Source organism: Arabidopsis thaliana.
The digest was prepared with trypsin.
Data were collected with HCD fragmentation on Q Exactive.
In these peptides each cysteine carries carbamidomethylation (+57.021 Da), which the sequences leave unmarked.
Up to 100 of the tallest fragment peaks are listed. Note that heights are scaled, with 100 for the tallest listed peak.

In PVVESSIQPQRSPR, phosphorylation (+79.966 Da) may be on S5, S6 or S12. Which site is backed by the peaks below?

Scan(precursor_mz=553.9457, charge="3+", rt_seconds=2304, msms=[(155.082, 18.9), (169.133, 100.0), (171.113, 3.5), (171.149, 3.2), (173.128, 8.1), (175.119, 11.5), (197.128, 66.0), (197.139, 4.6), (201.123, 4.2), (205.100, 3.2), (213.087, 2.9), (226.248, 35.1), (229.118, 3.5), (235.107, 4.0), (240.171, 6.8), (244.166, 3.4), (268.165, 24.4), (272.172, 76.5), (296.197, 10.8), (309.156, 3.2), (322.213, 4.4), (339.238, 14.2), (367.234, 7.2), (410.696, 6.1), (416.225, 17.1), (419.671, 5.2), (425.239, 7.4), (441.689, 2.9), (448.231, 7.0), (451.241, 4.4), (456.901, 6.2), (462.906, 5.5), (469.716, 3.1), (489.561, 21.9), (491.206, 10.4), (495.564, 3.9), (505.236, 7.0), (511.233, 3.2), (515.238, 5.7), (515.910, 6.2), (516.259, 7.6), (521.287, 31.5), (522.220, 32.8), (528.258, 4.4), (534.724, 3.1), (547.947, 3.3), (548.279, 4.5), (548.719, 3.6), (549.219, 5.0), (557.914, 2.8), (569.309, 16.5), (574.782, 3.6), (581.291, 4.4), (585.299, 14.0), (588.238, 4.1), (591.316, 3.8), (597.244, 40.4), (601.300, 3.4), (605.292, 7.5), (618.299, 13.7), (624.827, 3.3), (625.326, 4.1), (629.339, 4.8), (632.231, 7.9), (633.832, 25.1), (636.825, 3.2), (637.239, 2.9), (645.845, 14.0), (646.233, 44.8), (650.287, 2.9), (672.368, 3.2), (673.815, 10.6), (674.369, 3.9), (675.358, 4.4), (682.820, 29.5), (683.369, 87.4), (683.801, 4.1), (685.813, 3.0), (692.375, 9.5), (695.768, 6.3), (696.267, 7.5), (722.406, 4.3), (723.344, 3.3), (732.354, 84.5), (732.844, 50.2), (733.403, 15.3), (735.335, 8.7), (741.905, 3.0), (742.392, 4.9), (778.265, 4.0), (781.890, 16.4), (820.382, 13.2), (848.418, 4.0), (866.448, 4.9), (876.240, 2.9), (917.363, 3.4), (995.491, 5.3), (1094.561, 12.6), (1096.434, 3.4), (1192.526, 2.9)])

A modification at S12 accounts for y6^2 at 410.696 and y6 at 820.382, whereas one at S6 does not. y6^2 at 410.696, y9^2 at 574.782 and y6 at 820.382 can be explained by S12 but not by S5. PVVESSIQPQRS(+79.97)PR, with S12 as the site.

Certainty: firm
Assignments: 169.133 a2, 683.369 y12-H3PO4^2, 732.354 y12^2, 272.172 y2, 197.128 b2, 521.287 precursor-H3PO4^3, 682.820 y11^2, 633.832 y11-H3PO4^2, 569.309 y10-H3PO4^2, 781.890 y13^2, 645.845 b12-H3PO4^2, 618.299 y10^2, 820.382 y6, 175.119 y1, 296.197 b3, 673.815 y11-H2O^2, 173.128 int SI-CO, 425.239 b4, 410.696 y6^2, 549.219 int PQRS(+79.97), 548.279 precursor-H2O^3 13C, 581.291 b6-H2O, 722.406 y6-H3PO4, 201.123 int SI, 574.782 y9^2, 229.118 int VE, 723.344 y12-H2O^2, 547.947 precursor-H2O^3